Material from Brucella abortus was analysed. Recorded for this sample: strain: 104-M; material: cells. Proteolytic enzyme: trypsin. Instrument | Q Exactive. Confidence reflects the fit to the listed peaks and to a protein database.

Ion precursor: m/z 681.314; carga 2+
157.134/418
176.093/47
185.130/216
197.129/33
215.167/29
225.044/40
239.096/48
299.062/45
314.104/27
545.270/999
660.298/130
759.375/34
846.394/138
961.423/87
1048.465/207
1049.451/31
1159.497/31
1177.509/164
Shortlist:
- AIESDSVDPGSER | firm, 99%
Modifications: none
Chemical formula: C54H88N16O25
Monoisotopic mass: 1360.6107 Da
Neutral mass: 1360.613 Da
Annotation:
a2	157.134
b2	185.130
y5	545.270
y6	660.298
y7	759.375
y8	846.394
y9	961.423
y10	1048.465
y11-H2O	1159.497
y11	1177.509